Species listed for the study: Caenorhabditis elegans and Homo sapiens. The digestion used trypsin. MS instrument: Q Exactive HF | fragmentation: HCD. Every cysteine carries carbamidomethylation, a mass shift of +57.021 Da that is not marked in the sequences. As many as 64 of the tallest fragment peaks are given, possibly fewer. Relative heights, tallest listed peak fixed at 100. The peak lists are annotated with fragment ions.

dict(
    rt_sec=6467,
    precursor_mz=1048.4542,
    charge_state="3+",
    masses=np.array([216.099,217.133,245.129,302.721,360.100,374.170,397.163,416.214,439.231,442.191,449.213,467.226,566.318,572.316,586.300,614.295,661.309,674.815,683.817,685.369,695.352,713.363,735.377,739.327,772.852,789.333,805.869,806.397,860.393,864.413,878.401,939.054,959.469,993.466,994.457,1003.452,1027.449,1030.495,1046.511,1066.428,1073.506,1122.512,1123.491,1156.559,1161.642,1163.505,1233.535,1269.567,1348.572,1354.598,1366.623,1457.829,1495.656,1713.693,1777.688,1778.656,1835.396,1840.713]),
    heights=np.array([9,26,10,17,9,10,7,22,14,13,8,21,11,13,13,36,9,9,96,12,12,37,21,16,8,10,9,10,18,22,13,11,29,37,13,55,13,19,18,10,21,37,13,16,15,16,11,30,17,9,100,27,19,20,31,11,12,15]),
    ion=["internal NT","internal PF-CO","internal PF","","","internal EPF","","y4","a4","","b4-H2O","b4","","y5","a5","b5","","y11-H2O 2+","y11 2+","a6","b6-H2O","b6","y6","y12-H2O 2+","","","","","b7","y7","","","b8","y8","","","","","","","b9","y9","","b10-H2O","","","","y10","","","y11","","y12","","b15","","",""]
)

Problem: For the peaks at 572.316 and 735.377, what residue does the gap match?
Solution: Gap: 163.061 | Match: tyrosine (Y) | Residue mass: 163.063

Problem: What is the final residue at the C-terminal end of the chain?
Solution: Lysine, symbol K.

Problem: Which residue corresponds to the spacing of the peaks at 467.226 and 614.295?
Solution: The step is 147.069; phenylalanine (F) has residue mass 147.068 and matches it.

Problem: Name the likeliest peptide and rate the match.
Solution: LSEHFVM(ox)VNTEDDDEPFEEEYRPDGK
Confidence in the match: near certain

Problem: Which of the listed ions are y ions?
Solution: y4, y5, y6, y7, y8, y9, y10, y11 and y12.

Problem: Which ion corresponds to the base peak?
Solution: m/z 1366.623, ion y11, the last 11 residues (PFEEEYRPDGK), charge 1+.

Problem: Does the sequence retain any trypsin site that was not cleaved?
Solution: Zero missed sites.

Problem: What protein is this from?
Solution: Thioredoxin domain-containing protein (txdc-12.1, Q9NA78, Caenorhabditis elegans), residues 87 to 112.